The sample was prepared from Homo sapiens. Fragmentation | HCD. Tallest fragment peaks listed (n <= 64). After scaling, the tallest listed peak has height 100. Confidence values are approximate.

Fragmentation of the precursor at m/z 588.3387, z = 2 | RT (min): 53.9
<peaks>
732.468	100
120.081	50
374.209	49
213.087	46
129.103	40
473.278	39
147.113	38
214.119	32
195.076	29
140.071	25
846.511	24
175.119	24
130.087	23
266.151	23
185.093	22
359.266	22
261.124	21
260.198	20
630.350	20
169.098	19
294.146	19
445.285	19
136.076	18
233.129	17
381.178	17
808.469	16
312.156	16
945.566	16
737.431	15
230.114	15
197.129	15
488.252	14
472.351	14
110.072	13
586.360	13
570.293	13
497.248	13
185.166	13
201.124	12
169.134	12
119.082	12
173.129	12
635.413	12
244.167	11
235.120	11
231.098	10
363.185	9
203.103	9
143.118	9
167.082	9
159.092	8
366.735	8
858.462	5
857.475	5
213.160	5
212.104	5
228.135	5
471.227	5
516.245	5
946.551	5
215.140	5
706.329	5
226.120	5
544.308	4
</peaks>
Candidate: ETVNPYLVIK (near certain)
Modifications: none
Molecular formula: C55H90N12O16
Monoisotopic mass: 1174.6598 Da
Mass error: +2.6 ppm
Share of listed intensity explained: 45%
Protein's organism: Homo sapiens
Order not fixed by the main ion series: E1-T2
What each peak is:
  732.47 y6+
  374.21 int PYL
  213.09 b2-H2O+
  129.10 y1-H2O+
  473.28 int PYLV
  147.11 y1+
  846.51 y7+
  130.09 y1-NH3+
  359.27 y3+
  260.20 y2+
  136.08 immonium Y
  312.16 b3-H2O+
  488.25 int NPYL
  472.35 y4+
  586.36 int PYLVI
  635.41 y5+
  231.10 b2+
  203.10 a2+
  366.74 y6++